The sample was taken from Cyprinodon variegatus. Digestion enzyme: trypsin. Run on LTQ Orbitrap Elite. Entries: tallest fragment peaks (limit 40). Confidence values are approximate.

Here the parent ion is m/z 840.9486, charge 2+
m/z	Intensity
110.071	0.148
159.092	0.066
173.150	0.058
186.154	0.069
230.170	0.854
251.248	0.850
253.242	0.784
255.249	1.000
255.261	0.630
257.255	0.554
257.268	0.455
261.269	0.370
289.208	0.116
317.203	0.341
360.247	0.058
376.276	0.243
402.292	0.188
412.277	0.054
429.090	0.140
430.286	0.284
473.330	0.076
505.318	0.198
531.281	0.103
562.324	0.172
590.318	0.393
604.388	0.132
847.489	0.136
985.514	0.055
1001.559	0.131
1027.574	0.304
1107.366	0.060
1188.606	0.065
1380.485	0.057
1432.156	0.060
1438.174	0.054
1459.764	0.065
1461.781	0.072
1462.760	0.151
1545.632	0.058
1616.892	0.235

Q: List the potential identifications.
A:
1. [TMT6plex]-SLC[Carbamidomethyl]PM[Oxidation]GWVEK[TMT6plex] (prob. 0.99)

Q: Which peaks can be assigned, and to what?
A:
159.09 → immonium W
230.17 → tag ion
289.21 → a1
317.20 → b1
376.28 → y1
402.29 → a2
412.28 → b2-H2O
430.29 → b2
505.32 → y2
562.32 → a3
590.32 → b3
604.39 → y3
847.49 → y5
1027.57 → y7-CH4SO

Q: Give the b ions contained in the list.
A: b1, b2 and b3.

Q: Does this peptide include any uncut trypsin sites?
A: No missed sites.

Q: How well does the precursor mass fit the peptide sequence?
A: Calculated m/z: 840.9463; error: +2.7 ppm.

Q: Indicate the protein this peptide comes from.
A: Cytochrome c oxidase subunit (A0A3Q2DLF7), residues 63 to 72.